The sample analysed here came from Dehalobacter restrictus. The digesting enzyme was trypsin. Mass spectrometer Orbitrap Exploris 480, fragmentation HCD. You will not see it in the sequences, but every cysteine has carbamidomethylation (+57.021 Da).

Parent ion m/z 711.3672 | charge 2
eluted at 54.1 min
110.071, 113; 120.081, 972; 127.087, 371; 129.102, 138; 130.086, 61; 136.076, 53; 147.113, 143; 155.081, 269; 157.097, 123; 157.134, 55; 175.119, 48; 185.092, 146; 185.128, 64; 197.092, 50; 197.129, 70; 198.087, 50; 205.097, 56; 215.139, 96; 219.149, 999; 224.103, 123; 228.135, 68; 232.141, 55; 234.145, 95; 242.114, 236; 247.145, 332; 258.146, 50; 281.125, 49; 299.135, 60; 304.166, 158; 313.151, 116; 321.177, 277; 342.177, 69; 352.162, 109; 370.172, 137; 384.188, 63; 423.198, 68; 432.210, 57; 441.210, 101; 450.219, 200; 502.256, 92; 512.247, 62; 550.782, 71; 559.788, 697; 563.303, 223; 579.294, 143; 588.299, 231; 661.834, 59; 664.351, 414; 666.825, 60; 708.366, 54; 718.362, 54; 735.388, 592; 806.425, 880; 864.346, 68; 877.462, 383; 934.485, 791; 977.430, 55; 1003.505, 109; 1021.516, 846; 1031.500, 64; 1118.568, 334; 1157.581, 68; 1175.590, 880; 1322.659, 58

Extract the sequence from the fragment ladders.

Neutral precursor mass: 1420.720 Da, from m/z 711.3672 at charge 2+.

y series (read from the C-terminus; start 19.018, water plus a proton):
y1 147.113: +128.095 = K
y2 234.145: +87.032 = S
y3 321.177: +87.032 = S
y4 450.219: +129.042 = E
y5 563.303: +113.084 = L/I
y6 664.351: +101.048 = T
y7 735.388: +71.037 = A
y8 806.425: +71.037 = A
y9 877.462: +71.037 = A
y10 934.485: +57.023 = G
y11 1021.516: +87.031 = S
y12 1118.568: +97.052 = P
y13 1175.590: +57.022 = G
y14 1322.659: +147.069 = F
Subtracting the last y ion from MH+: 99.07 = V

We read the b series from the N-terminus, starting from a proton (1.007):
b2 247.145: +246.138 = a gap, perhaps F + V
b3 304.166: +57.021 = G

The sequence assigned to this spectrum is VFGPSGAAATLESSK, and its computed mass is 1420.720 Da. The steps do not tell L from I, so the letters chosen there are not shown by the ladders.

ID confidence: 0.99
Fragment ions: 219.149 a2, 120.081 immonium F, 806.425 y8, 1175.590 y13, 1021.516 y11, 934.485 y10, 559.788 y12^2, 735.388 y7, 664.351 y6, 877.462 y9, 127.087 GP-CO internal, 1118.568 y12, 247.145 b2, 321.177 y3, 155.081 GP internal, 242.114 GPS internal, 588.299 y13^2, 563.303 y5, 450.219 y4, 304.166 b3, 185.092 PS internal, 147.113 y1, 579.294 y13-H2O^2, 129.102 y1-H2O, 157.097 PS-CO internal, 224.103 GPS-H2O internal, 313.151 PSGA internal, 1003.505 y11-H2O, 215.139 TL internal, 234.145 y2, 502.256 y11-H2O^2, 550.782 y12-H2O^2, 197.129 TL-H2O internal, 1157.581 y13-H2O, 384.188 PSGAA internal, 130.086 y1-NH3, 299.135 GPSG internal, 661.834 y14^2, 1322.659 y14, 432.210 y4-H2O, 205.097 FG internal, 718.362 y7-NH3